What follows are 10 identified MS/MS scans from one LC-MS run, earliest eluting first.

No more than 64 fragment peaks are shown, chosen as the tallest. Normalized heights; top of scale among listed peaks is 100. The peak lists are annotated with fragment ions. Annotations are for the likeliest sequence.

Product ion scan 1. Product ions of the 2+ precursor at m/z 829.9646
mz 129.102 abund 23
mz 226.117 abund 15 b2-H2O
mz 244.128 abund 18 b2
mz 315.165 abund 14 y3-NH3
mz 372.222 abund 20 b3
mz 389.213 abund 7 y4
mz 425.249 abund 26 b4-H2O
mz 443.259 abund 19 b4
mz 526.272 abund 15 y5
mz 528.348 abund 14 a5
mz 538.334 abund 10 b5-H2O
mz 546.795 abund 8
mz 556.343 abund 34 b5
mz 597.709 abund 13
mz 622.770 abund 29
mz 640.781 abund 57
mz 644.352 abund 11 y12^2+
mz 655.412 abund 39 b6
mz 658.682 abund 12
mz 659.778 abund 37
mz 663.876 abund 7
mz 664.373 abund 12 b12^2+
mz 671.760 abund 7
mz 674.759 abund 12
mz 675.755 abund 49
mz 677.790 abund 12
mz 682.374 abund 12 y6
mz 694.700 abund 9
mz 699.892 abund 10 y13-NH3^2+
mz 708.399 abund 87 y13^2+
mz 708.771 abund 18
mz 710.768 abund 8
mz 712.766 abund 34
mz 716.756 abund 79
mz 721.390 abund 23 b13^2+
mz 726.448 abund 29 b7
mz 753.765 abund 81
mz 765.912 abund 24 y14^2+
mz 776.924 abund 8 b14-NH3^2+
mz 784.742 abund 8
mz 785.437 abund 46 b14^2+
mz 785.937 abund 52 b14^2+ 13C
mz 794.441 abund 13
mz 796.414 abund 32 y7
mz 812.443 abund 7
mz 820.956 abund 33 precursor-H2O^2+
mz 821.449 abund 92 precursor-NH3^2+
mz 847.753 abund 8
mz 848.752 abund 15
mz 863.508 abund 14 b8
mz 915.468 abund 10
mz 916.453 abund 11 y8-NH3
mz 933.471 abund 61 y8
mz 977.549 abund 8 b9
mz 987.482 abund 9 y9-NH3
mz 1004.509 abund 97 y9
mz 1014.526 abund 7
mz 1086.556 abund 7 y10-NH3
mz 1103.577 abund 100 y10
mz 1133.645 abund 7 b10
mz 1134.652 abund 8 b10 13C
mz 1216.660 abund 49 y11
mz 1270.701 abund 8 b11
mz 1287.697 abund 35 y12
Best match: KDKAIVAHNRHGNKA, 99%
Monoisotopic mass: 1657.9125 Da; Observed mass: 1657.915 Da

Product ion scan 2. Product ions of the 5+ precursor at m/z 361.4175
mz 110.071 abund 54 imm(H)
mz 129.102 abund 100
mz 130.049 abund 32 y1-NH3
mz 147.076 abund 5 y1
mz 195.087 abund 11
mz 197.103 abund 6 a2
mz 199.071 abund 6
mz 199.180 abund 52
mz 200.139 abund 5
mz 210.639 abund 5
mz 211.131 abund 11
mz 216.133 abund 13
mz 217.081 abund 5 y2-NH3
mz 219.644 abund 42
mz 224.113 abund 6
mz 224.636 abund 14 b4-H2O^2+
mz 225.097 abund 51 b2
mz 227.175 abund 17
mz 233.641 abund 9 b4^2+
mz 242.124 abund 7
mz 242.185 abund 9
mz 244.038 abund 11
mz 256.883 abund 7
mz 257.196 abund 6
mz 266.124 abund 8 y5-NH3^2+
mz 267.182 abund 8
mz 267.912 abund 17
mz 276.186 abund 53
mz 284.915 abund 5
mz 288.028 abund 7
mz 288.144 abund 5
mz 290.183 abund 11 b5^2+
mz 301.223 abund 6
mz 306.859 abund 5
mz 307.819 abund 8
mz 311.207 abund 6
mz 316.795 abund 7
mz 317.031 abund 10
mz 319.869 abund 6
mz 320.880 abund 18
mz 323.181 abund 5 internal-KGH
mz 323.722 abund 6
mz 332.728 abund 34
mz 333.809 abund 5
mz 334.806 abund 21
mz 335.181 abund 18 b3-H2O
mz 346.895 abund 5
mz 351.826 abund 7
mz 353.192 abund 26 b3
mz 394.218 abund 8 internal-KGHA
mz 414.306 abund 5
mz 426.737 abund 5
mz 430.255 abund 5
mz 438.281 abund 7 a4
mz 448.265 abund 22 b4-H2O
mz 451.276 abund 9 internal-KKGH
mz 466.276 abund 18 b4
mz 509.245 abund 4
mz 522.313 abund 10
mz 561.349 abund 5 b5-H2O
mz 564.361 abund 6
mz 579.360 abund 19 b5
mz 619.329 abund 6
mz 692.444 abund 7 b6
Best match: HSKIIIIKKGHAKDSQ, 90%
Monoisotopic mass: 1802.0527 Da; Observed mass: 1802.051 Da

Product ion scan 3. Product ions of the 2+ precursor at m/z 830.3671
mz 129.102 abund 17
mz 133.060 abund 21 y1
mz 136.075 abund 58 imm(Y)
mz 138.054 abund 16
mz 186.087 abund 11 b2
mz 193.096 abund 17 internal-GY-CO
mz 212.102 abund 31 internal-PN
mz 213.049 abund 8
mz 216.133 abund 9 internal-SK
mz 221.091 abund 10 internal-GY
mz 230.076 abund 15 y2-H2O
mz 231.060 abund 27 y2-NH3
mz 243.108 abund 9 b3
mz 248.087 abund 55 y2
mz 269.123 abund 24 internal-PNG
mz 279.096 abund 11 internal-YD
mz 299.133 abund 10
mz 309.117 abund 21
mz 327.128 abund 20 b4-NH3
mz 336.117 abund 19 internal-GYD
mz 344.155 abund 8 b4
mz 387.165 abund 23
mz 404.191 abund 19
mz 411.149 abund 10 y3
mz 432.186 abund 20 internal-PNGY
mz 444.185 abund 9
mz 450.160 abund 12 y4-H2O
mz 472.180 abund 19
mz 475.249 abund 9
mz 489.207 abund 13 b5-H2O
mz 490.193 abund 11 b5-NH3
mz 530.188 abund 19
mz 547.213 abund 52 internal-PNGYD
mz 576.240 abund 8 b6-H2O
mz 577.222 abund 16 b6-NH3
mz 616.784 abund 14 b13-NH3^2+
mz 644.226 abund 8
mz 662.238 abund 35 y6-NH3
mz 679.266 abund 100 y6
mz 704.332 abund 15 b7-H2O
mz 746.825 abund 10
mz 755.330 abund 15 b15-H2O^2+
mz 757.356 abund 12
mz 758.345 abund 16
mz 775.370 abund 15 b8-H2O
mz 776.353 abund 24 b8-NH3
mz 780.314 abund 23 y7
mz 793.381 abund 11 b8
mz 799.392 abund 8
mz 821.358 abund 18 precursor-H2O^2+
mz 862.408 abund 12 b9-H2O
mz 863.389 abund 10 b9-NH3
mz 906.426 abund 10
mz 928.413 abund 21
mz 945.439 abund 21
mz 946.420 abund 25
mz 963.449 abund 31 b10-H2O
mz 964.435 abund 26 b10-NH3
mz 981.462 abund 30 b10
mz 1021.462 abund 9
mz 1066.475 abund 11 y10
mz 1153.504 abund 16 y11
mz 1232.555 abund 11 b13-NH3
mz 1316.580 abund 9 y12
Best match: QGGTYSKASTPNGYDN, 99%
Monoisotopic mass: 1658.7172 Da; Observed mass: 1658.720 Da

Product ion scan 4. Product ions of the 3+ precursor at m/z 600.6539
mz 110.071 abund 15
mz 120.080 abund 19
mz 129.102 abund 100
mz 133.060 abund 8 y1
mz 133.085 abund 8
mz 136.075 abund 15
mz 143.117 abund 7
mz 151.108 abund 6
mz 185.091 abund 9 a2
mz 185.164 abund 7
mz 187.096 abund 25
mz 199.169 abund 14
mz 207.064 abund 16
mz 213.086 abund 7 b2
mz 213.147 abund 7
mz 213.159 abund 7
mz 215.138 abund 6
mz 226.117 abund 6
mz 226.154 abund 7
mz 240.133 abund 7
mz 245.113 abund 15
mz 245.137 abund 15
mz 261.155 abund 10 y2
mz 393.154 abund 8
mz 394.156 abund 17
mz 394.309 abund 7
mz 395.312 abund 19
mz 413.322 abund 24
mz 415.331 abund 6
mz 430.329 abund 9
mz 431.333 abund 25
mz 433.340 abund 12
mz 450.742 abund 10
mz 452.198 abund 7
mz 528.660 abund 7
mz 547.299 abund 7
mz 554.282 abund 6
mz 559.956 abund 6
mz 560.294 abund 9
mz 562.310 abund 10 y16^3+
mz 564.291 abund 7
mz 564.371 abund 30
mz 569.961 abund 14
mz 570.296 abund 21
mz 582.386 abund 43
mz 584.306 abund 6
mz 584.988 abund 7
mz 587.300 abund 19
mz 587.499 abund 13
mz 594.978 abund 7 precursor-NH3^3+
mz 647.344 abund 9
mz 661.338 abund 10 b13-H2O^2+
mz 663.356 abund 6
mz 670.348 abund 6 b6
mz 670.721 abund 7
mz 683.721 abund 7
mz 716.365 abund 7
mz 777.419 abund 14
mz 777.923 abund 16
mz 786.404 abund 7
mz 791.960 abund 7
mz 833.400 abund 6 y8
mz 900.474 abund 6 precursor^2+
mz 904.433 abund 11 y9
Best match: DPSKNKIIADADATVKN, 90%
Monoisotopic mass: 1798.9425 Da; Observed mass: 1798.940 Da

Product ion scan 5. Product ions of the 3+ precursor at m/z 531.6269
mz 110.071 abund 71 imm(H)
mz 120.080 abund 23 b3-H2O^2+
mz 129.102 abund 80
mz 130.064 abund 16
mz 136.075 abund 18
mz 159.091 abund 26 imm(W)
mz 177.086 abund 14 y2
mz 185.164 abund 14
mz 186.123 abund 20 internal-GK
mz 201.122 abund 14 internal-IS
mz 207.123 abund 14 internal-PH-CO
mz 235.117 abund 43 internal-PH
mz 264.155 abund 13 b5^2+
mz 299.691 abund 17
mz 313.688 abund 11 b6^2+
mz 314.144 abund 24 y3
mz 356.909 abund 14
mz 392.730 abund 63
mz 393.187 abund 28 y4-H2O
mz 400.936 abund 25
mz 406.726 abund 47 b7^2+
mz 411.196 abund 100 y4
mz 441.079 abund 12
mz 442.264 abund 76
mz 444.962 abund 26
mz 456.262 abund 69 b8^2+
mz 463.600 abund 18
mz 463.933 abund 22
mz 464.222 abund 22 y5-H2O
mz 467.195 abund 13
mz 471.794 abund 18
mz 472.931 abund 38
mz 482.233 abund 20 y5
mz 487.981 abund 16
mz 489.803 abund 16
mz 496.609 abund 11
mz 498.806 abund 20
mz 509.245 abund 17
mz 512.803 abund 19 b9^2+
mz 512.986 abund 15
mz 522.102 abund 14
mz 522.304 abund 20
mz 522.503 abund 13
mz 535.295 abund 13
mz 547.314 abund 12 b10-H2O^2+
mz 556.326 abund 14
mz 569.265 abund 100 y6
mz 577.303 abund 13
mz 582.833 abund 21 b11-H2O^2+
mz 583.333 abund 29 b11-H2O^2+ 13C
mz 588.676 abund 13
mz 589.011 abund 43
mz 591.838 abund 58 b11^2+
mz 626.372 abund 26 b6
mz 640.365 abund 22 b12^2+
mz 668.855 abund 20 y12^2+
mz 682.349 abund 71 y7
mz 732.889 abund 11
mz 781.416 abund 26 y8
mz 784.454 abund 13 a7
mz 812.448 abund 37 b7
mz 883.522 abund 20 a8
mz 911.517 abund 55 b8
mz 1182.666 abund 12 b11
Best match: AGKNRVWVISAPHAS, 99%
Monoisotopic mass: 1591.8583 Da; Observed mass: 1591.859 Da

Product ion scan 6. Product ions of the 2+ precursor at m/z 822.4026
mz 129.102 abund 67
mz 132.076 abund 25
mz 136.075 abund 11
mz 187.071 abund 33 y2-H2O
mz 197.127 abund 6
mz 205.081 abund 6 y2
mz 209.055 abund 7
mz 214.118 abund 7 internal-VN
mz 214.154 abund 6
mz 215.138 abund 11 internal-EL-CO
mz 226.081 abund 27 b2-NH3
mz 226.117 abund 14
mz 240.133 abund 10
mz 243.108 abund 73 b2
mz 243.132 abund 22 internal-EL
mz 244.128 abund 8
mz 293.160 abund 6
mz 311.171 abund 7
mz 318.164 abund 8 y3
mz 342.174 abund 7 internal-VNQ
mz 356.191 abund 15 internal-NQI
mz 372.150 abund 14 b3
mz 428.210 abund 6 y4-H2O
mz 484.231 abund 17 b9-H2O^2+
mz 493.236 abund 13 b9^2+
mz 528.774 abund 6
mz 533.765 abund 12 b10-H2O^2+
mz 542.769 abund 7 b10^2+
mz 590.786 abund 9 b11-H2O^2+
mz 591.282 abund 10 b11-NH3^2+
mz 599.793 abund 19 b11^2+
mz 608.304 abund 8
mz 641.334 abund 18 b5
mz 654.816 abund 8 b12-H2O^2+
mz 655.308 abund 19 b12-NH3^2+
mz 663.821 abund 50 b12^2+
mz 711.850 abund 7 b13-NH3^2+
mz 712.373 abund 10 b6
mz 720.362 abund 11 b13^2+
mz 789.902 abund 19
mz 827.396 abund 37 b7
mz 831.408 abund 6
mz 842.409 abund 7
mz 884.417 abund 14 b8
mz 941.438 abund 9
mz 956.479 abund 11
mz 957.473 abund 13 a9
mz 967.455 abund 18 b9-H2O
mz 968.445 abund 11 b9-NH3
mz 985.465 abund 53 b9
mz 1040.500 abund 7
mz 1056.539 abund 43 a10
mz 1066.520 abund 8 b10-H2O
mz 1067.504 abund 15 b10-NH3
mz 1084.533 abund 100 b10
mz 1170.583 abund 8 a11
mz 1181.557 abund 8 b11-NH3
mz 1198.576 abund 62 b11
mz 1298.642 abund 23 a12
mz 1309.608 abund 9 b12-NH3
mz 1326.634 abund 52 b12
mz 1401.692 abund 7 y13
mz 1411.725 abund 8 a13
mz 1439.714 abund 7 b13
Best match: NQELRADGTVNQIEG, 99%
Monoisotopic mass: 1642.7911 Da; Observed mass: 1642.791 Da

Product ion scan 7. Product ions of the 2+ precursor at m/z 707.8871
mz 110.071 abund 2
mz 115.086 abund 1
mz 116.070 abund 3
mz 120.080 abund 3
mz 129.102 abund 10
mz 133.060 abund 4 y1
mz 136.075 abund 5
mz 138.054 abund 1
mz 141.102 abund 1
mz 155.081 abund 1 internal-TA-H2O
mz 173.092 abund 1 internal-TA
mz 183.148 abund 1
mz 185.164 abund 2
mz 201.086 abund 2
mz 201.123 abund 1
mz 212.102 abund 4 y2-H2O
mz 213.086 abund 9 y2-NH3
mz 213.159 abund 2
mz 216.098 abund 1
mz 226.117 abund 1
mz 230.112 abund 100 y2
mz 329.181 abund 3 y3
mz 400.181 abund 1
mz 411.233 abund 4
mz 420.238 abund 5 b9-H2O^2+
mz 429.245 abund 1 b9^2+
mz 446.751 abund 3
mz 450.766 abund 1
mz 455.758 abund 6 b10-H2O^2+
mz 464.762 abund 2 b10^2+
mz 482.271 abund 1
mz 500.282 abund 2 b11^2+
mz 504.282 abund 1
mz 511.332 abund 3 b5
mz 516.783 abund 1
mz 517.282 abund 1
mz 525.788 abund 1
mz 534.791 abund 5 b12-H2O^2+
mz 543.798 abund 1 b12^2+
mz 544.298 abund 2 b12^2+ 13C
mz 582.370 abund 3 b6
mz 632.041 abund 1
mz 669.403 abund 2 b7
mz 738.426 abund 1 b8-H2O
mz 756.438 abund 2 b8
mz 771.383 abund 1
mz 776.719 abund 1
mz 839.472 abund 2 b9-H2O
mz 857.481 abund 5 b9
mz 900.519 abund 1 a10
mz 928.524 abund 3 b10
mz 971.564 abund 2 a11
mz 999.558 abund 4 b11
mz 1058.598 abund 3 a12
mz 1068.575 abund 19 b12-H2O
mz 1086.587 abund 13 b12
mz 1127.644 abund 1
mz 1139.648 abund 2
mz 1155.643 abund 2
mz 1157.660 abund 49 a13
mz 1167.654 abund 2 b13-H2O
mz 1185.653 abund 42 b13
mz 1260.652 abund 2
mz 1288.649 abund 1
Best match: AGRLLASSTAASVPN, 99%
Monoisotopic mass: 1413.7576 Da; Observed mass: 1413.760 Da

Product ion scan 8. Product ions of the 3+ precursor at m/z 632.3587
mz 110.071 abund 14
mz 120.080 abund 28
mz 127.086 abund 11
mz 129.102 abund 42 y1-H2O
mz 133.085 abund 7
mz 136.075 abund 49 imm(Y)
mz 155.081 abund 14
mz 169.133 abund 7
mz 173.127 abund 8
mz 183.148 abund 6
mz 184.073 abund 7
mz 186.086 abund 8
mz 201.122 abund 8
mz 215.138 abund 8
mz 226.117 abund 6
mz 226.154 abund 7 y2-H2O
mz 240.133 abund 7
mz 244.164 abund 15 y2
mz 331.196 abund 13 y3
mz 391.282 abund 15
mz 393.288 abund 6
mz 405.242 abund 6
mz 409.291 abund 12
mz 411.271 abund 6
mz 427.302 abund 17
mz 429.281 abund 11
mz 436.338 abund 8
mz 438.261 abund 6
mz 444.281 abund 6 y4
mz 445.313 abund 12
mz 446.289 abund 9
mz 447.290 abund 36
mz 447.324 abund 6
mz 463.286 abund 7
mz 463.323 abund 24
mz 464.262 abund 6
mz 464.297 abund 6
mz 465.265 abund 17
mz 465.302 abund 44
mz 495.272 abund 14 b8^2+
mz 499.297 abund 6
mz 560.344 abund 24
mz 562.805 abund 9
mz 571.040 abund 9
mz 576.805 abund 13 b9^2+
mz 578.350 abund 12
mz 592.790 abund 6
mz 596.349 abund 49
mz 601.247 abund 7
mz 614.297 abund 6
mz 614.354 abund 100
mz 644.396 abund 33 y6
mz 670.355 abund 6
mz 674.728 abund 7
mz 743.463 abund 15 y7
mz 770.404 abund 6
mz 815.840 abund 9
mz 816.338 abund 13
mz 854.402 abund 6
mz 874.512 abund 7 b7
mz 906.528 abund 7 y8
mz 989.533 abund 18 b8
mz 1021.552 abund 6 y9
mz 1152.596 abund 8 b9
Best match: KARLIYEDYVSILSPK, 99%
Monoisotopic mass: 1894.0564 Da; Observed mass: 1894.054 Da

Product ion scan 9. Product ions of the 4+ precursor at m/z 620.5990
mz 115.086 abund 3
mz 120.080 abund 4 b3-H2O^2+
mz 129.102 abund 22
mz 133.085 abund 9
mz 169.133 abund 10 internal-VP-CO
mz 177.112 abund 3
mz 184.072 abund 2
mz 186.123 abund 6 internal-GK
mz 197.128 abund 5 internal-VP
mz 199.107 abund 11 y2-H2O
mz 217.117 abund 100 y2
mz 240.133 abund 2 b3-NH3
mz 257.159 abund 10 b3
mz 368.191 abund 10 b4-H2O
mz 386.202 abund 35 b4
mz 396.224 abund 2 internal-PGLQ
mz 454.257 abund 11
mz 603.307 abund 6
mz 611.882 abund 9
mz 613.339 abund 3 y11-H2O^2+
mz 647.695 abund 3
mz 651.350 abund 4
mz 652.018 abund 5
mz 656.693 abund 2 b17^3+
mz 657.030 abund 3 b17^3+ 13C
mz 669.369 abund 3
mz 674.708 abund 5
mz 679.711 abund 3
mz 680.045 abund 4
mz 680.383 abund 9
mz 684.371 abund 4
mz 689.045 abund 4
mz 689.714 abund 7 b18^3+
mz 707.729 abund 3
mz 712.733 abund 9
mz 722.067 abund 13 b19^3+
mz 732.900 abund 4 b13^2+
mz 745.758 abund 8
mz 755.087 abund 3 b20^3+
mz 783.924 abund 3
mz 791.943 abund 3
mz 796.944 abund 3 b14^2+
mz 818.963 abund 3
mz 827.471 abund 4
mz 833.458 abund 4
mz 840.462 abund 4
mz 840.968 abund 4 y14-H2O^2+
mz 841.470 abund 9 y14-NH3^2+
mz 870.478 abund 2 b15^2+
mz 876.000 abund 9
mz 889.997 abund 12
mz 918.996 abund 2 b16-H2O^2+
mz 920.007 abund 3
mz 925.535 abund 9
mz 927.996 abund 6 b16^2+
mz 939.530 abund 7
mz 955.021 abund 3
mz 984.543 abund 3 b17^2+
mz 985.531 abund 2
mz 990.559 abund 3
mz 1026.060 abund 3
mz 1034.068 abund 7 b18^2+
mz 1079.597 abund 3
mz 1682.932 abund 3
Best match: AGKEPGLQIWRVEKFDLVPVPT, 90%
Monoisotopic mass: 2478.3635 Da; Observed mass: 2478.367 Da

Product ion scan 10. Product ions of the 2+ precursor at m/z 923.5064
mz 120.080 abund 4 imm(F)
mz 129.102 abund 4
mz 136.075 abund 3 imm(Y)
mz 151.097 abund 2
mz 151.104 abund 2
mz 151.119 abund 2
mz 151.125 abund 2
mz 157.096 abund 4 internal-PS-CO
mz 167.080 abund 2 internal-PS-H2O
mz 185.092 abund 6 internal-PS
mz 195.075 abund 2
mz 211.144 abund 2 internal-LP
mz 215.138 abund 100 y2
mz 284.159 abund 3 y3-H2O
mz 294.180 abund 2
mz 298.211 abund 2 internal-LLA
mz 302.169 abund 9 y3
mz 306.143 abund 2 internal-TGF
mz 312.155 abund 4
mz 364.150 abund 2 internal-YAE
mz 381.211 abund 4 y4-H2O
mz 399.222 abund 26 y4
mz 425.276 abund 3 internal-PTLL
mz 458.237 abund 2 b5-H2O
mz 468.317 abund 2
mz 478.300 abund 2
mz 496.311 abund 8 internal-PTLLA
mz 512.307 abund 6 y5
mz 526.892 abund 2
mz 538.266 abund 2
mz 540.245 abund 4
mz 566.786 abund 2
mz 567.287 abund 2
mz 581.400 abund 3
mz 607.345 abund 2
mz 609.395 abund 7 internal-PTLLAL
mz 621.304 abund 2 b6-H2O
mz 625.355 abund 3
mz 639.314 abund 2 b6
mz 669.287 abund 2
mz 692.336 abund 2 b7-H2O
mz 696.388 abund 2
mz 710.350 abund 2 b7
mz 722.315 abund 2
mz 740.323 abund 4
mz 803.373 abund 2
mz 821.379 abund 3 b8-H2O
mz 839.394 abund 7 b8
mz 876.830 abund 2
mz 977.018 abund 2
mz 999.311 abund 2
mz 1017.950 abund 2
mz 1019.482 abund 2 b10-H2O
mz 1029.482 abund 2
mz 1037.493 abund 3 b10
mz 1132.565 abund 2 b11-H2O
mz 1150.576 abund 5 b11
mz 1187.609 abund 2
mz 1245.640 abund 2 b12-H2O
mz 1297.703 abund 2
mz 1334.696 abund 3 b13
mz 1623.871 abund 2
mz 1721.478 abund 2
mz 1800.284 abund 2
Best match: VATGFYAEPTLLALPSPV, 99%
Monoisotopic mass: 1844.9924 Da; Observed mass: 1844.998 Da

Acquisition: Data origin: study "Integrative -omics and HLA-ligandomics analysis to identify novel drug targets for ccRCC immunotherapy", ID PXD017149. Origin (species): Homo sapiens. Experimental condition: material: tumor tissue; clinical group: clear cell renal cell carcinoma; extract: HLA class II peptides (Tü39 and L243 immunoprecipitation). The spectra come from peptides that were not subjected to protease digestion. The peptide ions were fragmented by HCD; the mass spectrometer was LTQ Orbitrap.